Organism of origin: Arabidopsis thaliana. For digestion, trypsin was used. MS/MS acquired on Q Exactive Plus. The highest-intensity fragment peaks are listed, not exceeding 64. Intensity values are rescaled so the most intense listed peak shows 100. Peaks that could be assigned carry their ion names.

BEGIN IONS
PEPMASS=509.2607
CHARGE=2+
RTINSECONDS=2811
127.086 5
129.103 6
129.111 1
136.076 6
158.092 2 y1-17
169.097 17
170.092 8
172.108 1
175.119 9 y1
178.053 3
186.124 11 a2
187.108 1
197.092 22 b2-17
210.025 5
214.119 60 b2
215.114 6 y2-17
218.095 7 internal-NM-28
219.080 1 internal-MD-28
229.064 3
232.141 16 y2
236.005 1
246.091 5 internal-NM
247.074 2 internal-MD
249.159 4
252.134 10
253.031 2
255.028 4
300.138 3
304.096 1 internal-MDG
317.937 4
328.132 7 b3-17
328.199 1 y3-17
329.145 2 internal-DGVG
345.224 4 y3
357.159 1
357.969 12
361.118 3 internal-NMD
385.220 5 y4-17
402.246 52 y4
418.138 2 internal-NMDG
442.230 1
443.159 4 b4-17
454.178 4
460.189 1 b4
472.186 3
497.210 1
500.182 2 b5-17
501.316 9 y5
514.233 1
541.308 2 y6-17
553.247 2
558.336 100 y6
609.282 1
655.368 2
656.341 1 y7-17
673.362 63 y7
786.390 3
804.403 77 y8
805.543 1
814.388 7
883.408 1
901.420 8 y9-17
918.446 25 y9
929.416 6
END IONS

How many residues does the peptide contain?
10 residues in total.

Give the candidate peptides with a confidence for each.
1) VNMDGVGIGR (very strong, 99%)

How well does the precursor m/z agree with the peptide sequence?
Computed m/z 509.2609, giving -0.5 ppm error.